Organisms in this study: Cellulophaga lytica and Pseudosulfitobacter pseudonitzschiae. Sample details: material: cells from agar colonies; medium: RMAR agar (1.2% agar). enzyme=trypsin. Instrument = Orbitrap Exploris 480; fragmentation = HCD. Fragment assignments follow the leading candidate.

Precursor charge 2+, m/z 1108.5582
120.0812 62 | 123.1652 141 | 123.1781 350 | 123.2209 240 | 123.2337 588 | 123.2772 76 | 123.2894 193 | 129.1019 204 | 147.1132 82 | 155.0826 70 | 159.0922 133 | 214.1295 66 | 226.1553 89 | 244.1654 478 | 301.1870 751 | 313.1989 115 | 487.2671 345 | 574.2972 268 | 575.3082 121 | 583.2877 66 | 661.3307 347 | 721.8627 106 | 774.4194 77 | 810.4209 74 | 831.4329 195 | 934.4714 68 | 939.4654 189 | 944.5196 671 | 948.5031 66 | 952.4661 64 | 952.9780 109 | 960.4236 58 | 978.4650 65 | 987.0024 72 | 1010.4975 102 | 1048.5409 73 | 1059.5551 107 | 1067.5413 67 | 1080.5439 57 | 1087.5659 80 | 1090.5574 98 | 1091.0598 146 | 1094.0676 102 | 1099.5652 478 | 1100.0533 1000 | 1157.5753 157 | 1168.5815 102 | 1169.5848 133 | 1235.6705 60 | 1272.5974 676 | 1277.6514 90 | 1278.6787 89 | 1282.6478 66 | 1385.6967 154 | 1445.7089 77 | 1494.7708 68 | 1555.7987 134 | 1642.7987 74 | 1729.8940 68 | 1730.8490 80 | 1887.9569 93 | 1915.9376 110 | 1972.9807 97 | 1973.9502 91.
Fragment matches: 147.1132 y_1, 244.1654 y_2, 301.1870 y_3, 487.2671 y_4, 574.2972 y_5, 661.3307 y_6, 774.4194 y_7, 831.4329 y_8, 944.5196 y_9, 1059.5551 y_10, 1277.6514 y_12, 952.4661 y_18 2+, 214.1295 b_2, 313.1989 b_3, 810.4209 b_8, 939.4654 b_9, 1010.4975 b_10, 1157.5753 b_11, 1272.5974 b_12, 1385.6967 b_13, 721.8627 b_14 2+, 1555.7987 b_15, 1642.7987 b_16, 1915.9376 b_18, 1972.9807 b_19, 129.1019 y_1-H2O, 226.1553 y_2-H2O, 978.4650 b_19-NH3 2+, 1099.5652 parent-H2O 2+, 1100.0533 parent-NH3 2+, 155.0826 int GP, 120.0812 immonium F, 159.0922 immonium W
Potential peptides: {"GRVPANQSEAFDLGLSSWGPK": "99%"}
Chemical formula: C98H150N28O31
Monoisotopic mass: 2215.1022 Da
Share of listed intensity explained: 67%
Bonds covered: 15 of 20
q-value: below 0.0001
Species: Cellulophaga lytica
Precursor neutral mass: 2215.102 Da
Stretches of unproven order: G1-R2, P4-S8